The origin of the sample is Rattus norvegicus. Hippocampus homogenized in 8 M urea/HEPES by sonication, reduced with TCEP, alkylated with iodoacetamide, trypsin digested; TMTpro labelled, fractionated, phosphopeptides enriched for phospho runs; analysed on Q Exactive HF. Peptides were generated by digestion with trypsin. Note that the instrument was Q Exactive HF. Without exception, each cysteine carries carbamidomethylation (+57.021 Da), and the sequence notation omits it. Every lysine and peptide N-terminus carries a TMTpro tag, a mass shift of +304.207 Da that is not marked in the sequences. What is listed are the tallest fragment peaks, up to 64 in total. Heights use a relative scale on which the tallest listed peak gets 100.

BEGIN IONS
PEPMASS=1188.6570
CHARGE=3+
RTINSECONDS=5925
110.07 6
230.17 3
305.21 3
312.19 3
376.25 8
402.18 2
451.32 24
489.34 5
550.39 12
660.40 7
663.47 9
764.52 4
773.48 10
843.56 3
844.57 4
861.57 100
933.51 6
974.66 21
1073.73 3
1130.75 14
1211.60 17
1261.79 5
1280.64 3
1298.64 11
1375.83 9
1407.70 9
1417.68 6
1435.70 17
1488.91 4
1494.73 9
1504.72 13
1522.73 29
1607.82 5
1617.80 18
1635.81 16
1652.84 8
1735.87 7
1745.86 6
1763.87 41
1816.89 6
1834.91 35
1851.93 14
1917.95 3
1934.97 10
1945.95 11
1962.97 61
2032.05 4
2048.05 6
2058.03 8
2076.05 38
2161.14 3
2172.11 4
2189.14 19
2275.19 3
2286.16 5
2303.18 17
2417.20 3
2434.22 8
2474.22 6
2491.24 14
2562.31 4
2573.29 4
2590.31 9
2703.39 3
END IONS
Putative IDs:
1. ALGNICYDSHSLQAQLINMGVIPTLVK - very high, 99%
Mods: only the fixed ones | Chemical formula: C146[13C]14H265N37[15N]4O45S2 | Calculated monoisotopic mass: 3562.9501 Da | Share of listed intensity explained: 95% | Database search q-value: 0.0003 | From protein: Rap1 GTPase-GDP dissociation stimulator 1 (Rap1gds1, F1M7Y3) | Precursor neutral mass: 3562.949 Da | Order not shown by the fragments: G3-N4, Y7-D8
What each peak is: 861.57 -> y5, 1962.97 -> b15, 1763.87 -> b13, 2076.05 -> b16, 1834.91 -> b14, 1522.73 -> b11, 451.32 -> y1, 974.66 -> y6, 2189.14 -> b17, 1617.80 -> b12-H2O, 2303.18 -> b18, 1211.60 -> b8, 1435.70 -> b10, 1635.81 -> b12, 1130.75 -> y8, 2491.24 -> b20, 1504.72 -> b11-H2O, 550.39 -> y2, 1945.95 -> b15-NH3, 1298.64 -> b9, 773.48 -> b5, 1934.97 -> a15, 1407.70 -> a10, 663.47 -> y3, 1494.73 -> a11, 2590.31 -> b21, 1375.83 -> y10, 2434.22 -> b19, 2058.03 -> b16-H2O, 376.25 -> b1, 660.40 -> b4, 1735.87 -> a13, 110.07 -> imm(H), 2048.05 -> a16, 1417.68 -> b10-H2O, 2474.22 -> b20-NH3, 933.51 -> b6, 1745.86 -> b13-H2O, 1816.89 -> b14-H2O, 1261.79 -> y9, 2286.16 -> b18-NH3, 1607.82 -> a12, 489.34 -> b2, 764.52 -> y4, 2573.29 -> b21-NH3, 2172.11 -> b17-NH3, 1488.91 -> y11, 2562.31 -> a21, 2703.39 -> b22, 843.56 -> y5-H2O, 1073.73 -> y7, 2417.20 -> b19-NH3, 305.21 -> tag ion, 1280.64 -> b9-H2O, 312.19 -> internal IPT, 2275.19 -> a18, 2161.14 -> a17, 402.18 -> internal NMGV